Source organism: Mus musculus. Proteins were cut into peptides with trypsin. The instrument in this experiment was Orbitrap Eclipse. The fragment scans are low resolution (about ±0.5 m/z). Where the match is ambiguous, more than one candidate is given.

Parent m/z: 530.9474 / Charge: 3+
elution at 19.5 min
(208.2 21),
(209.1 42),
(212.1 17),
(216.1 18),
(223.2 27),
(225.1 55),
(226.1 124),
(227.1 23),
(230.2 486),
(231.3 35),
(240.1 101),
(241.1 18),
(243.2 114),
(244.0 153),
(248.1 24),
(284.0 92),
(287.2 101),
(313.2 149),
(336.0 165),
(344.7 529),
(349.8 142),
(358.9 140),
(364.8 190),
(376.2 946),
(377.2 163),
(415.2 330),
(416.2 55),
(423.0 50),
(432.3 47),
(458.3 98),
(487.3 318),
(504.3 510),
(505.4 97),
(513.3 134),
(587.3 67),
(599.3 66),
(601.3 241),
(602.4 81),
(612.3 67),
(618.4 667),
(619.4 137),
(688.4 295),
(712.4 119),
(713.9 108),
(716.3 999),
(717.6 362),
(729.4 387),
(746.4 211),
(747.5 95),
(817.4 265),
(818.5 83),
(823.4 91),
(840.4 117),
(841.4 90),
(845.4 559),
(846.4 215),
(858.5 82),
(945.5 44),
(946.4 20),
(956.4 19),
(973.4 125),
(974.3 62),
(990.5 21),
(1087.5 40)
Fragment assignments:
mz,ion
208.2,b2^2+
287.2,b1
349.8,b4-H2O^2+
358.9,b4^2+
376.2,y1
377.2,y1 isotope
415.2,b2
416.2,b2 isotope
423.0,b5^2+
487.3,b6^2+
504.3,y2
505.4,y2 isotope
513.3,b3-NH3
599.3,b8-H2O^2+
601.3,y3-NH3
602.4,y3-NH3 isotope
618.4,y3
619.4,y3 isotope
716.3,b4
746.4,y4
747.5,y4 isotope
845.4,b5
846.4,b5 isotope
858.5,y5-NH3
973.4,b6
974.3,b6 isotope
1087.5,b7
Candidates:
1. [TMT6plex]-GQDWEQNQK[TMT6plex] (0.99)
Monoisotopic mass: 1589.8204 Da; Mass error: +0.0 ppm; Matched intensity: 59%; Bond coverage: 7 of 8; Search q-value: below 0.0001; Source protein: Deaminated glutathione amidase (Nit1, Q8VDK1); Location: 129-137; Measured neutral mass: 1589.820 Da